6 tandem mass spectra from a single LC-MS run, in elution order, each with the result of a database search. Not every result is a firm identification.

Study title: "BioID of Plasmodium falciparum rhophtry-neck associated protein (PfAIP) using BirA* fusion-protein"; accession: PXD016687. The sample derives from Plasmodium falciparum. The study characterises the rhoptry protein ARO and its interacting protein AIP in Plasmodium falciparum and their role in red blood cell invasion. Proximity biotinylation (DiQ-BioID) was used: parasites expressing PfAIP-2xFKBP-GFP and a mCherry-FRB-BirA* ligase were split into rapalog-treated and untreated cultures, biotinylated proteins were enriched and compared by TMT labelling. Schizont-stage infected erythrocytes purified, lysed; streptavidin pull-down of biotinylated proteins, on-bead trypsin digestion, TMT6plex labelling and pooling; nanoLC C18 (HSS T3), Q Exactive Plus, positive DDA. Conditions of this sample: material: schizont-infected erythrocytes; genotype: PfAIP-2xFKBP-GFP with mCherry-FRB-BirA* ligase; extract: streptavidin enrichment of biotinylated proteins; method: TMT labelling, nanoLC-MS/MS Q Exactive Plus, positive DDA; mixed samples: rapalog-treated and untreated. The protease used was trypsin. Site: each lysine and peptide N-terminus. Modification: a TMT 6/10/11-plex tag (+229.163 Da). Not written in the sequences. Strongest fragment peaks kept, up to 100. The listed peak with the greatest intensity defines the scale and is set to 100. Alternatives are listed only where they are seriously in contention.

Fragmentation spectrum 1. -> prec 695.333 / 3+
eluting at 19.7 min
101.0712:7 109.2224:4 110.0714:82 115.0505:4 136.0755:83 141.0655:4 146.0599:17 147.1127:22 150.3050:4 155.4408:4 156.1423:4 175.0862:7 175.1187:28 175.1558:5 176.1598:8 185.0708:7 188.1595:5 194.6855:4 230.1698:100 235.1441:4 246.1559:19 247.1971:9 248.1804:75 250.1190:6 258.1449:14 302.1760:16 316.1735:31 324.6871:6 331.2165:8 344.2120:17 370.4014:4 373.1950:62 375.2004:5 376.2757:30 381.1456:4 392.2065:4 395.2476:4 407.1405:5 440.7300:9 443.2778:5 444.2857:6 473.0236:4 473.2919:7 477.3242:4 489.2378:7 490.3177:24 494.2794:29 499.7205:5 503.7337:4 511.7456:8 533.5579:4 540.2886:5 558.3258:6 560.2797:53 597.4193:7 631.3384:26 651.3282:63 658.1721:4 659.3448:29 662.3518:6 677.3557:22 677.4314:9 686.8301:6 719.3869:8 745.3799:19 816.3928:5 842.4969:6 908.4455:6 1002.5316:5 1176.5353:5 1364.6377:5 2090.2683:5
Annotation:
- 376.2757: y1 +K
- 490.3177: y2 +N
- 719.3869: y4 +NN(+0.98)
- 1176.5353: y8
- 331.2165: b1 +T
- 494.2794: b2 +Y
- 631.3384: b3 +H
- 316.1735: b3^2
- 745.3799: b4 +N
- 373.1950: b4^2
- 908.4455: b5 +Y
- 511.7456: b6^2 +N
- 473.2919: y2-NH3
- 816.3928: y5-NH3
- 110.0714: imm H
- 136.0755: imm Y
- 230.1698: whole tag
Peptide matches:
#1 TYHNYNN(+0.98)NNNN(+0.98)NK (doubtful, 35%)
#2 TYHNYNNN(+0.98)NNN(+0.98)NK (doubtful, 30%)
#3 TYHNYNNNN(+0.98)NN(+0.98)NK (doubtful, 10%)
#4 TYHNYNN(+0.98)NNN(+0.98)NNK (doubtful, 10%)
Same sequence; the site is what is uncertain.

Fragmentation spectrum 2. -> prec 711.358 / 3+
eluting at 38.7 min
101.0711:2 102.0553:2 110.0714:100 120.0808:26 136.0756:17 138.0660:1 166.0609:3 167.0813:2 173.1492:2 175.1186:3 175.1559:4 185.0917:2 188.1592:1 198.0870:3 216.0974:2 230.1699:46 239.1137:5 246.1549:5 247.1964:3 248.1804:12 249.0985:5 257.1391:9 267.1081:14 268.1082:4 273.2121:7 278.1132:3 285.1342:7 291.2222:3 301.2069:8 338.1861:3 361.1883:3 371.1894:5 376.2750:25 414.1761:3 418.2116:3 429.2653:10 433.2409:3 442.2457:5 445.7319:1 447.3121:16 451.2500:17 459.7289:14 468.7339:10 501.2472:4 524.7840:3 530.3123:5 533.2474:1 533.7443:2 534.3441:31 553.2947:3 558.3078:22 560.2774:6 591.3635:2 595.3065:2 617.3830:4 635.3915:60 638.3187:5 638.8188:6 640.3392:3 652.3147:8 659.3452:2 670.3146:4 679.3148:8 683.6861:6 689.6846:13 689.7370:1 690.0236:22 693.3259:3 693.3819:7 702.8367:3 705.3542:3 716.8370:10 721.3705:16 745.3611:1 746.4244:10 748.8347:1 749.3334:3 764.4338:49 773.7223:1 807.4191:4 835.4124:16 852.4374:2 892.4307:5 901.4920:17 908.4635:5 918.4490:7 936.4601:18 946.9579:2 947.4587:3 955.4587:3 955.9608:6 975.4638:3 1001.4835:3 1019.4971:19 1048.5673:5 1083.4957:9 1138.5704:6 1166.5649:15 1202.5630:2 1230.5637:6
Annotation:
- 376.2750: y1 +K
- 447.3121: y2 +A
- 534.3441: y3 +S
- 635.3915: y4 +T
- 764.4338: y5 +E
- 901.4920: y6 +H
- 451.2500: y6^2
- 1048.5673: y7 +F
- 524.7840: y7^2
- 301.2069: b1 +A
- 429.2653: b2 +Q
- 558.3078: b3 +E
- 721.3705: b4 +Y
- 835.4124: b5 +N
- 936.4601: b6 +T
- 1083.4957: b7 +M(+15.99)
- 1230.5637: b8 +F
- 748.8347: b10^2 +HE
- 617.3830: y4-H2O
- 746.4244: y5-H2O
- 442.2457: y6-H2O^2
- 918.4490: b6-H2O
- 1019.4971: b7-CH4SO
- 1166.5649: b8-CH4SO
- 273.2121: a1
- 530.3123: a3
- 807.4191: a5
- 908.4635: a6
- 1202.5630: a8
- 689.6846: precursor-CH4SO^3
- 198.0870: int. NT-H2O
- 216.0974: int. NT
- 239.1137: int. HE-CO
- 249.0985: int. HE-H2O
- 257.1391: int. FH-CO
- 267.1081: int. HE
- 278.1132: int. YN
- 285.1342: int. FH
- 414.1761: int. FHE
- 101.0711: imm Q
- 102.0553: imm E
- 110.0714: imm H
- 120.0808: imm F
- 136.0756: imm Y
- 230.1699: whole tag
- 690.0236: precursor-CH4SO^3+i
- 749.3334: b10^2+i
Peptide matches:
#1 AQEYNTM(+15.99)FHETSAK selected as M+1 (confident, 99%)
Intensity explained: 77%

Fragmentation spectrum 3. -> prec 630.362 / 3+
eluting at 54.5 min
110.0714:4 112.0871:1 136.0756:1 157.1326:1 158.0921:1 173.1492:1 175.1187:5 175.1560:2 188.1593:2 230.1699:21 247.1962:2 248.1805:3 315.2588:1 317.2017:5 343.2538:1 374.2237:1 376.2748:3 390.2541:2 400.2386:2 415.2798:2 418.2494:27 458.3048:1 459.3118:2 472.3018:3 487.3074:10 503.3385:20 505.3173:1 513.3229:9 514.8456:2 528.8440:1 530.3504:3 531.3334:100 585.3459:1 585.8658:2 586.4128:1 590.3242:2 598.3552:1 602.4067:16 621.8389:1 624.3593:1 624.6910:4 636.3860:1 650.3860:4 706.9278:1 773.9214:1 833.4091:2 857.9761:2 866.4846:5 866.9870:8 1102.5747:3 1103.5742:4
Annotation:
- 175.1187: y1 +R
- 590.3242: y5
- 833.4091: y7 +NE
- 773.9214: y11^2
- 343.2538: b1 +I
- 415.2798: b3^2 +KE
- 472.3018: b4^2 +N
- 528.8440: b5^2 +I
- 585.8658: b6^2 +N
- 650.3860: b7^2 +E
- 706.9278: b8^2 +I
- 158.0921: y1-NH3
- 315.2588: a1
- 624.3593: precursor-H2O^3
- 624.6910: precursor-NH3^3
- 112.0871: imm R-NH3
- 230.1699: whole tag
Peptide matches:
#1 IKENINEISTNR (leaning, 80%)

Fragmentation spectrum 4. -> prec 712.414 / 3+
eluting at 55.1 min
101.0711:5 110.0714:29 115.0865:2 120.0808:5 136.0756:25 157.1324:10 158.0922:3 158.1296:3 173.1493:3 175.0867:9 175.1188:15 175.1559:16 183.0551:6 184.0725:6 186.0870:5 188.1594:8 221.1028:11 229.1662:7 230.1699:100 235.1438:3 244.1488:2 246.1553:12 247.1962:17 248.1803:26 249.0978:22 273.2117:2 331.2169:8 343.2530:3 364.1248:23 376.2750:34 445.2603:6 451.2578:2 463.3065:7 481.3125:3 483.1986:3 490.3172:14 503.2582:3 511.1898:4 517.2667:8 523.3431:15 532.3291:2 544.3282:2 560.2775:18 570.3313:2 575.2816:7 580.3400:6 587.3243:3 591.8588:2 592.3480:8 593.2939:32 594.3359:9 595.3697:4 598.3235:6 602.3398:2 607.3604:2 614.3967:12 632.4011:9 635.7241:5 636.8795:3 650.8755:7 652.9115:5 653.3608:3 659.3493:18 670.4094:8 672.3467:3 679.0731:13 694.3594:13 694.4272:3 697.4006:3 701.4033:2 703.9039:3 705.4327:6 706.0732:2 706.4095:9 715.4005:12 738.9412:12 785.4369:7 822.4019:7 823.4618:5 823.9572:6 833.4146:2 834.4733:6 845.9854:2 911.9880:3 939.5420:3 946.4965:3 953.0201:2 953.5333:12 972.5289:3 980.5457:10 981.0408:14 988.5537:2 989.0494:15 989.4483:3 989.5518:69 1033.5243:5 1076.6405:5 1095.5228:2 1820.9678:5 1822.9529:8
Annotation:
- 376.2750: y1 +K
- 490.3172: y2 +N
- 481.3125: y4^2 +KN
- 1076.6405: y5 +N(+0.98)
- 595.3697: y6^2 +I
- 738.9412: y9^2 +SSL
- 845.9854: y11^2 +VD
- 602.3398: y12^3 +N
- 331.2169: b1 +T
- 445.2603: b2 +N
- 544.3282: b3 +V
- 659.3493: b4 +D
- 833.4146: b6 +SS
- 946.4965: b7 +L
- 823.4618: b11^2
- 706.4095: precursor-H2O^3
- 230.1699: whole tag
- 823.9572: b11^2+i
Peptide matches:
#1 TNVDSSLIN(+0.98)KNNK (leaning, 80%)
#2 TNVDSSLINKN(+0.98)NK (doubtful, 10%)
Same sequence; the site is what is uncertain.

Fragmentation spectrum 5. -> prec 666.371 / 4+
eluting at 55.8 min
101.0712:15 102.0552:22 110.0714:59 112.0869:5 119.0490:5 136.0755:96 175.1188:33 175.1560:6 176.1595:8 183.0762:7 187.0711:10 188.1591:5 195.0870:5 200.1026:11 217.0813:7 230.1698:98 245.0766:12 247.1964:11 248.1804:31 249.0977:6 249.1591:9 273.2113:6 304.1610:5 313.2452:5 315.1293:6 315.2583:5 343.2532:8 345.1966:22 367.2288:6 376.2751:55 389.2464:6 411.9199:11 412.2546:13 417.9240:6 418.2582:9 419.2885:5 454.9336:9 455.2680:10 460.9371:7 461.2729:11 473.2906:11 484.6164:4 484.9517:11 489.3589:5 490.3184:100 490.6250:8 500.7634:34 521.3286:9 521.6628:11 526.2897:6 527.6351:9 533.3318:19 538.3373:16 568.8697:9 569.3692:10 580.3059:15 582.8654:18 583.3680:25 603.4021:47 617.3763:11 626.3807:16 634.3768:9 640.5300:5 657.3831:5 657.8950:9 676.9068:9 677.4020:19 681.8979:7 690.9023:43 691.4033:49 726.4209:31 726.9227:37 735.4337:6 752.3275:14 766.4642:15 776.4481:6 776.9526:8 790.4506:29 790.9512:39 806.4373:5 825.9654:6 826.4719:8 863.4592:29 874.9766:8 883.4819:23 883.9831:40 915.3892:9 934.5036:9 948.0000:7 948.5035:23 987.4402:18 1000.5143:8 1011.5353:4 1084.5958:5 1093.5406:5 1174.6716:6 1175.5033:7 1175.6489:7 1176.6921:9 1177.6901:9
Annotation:
- 376.2751: y1 +K
- 490.3184: y2 +N
- 603.4021: y3 +L
- 766.4642: y4 +Y
- 367.2288: b1 +H
- 419.2885: b3^2 +LK
- 533.3318: b6^2 +GGN
- 582.8654: b7^2 +V
- 626.3807: b8^2 +S
- 417.9240: b8^3
- 690.9023: b9^2 +E
- 460.9371: b9^3
- 726.4209: b10^2 +A
- 484.6164: b10^3
- 790.4506: b11^2 +Q
- 825.9654: b12^2 +A
- 883.4819: b13^2 +D
- 948.0000: b14^2 +E
- 473.2906: y2-NH3
- 617.3763: b8-H2O^2
- 681.8979: b9-H2O^2
- 874.9766: b13-NH3^2
- 315.1293: int. QAD
- 101.0712: imm Q
- 102.0552: imm E
- 110.0714: imm H
- 136.0755: imm Y
- 230.1698: whole tag
- 418.2582: b8^3+i
- 461.2729: b9^3+i
- 484.9517: b10^3+i
- 583.3680: b7^2+i
- 691.4033: b9^2+i
- 726.9227: b10^2+i
- 790.9512: b11^2+i
- 826.4719: b12^2+i
- 883.9831: b13^2+i
- 948.5035: b14^2+i
Peptide matches:
#1 HLKGGNVSEAQADEYLNK selected as M+2 (confident, 98%)
Intensity explained: 62%

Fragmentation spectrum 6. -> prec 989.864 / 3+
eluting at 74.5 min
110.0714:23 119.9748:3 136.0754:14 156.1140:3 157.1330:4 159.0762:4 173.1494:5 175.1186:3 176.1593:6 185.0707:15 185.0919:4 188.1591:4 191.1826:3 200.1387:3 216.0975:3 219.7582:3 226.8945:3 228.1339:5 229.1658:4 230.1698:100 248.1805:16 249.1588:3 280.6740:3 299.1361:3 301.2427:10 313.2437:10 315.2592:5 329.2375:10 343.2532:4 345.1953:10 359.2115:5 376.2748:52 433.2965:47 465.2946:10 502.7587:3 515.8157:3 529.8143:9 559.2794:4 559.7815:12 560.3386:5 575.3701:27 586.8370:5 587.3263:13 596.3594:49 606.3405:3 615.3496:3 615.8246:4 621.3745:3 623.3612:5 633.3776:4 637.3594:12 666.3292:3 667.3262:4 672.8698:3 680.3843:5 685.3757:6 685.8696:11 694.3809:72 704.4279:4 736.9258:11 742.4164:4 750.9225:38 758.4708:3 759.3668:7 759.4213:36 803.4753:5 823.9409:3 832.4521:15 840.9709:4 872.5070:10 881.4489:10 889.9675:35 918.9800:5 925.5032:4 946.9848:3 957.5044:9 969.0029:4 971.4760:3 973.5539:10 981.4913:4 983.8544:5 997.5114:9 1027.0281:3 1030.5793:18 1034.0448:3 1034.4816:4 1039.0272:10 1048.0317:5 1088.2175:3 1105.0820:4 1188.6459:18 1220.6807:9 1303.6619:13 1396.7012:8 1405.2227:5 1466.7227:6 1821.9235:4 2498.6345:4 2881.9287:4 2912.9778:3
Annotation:
- 376.2748: y1 +K
- 433.2965: y2 +G
- 596.3594: y3 +Y
- 759.4213: y4 +Y
- 872.5070: y5 +L
- 973.5539: y6 +T
- 1030.5793: y7 +G
- 1188.6459: y9 +GT
- 1303.6619: y10 +D
- 1466.7227: y11 +Y
- 329.2375: b1 +V
- 465.2946: b4^2 +NKE
- 529.8143: b5^2 +E
- 586.8370: b6^2 +N
- 637.3594: b7^2 +T
- 694.3809: b8^2 +N
- 750.9225: b9^2 +L
- 832.4521: b10^2 +Y
- 889.9675: b11^2 +D
- 969.0029: b13^2 +GT
- 997.5114: b14^2 +G
- 1048.0317: b15^2 +T
- 685.3757: b8-H2O^2
- 685.8696: b8-NH3^2
- 742.4164: b9-NH3^2
- 823.9409: b10-NH3^2
- 881.4489: b11-NH3^2
- 1039.0272: b15-H2O^2
- 301.2427: a1
- 983.8544: precursor-NH3^3
- 159.0762: int. GT
- 200.1387: int. NL-CO
- 216.0975: int. NT
- 228.1339: int. NL
- 136.0754: imm Y
- 230.1698: whole tag
Peptide matches:
#1 VNKEENTNLYDGTGTLYYGK selected as M+1 (confident, 99%)
Intensity explained: 65%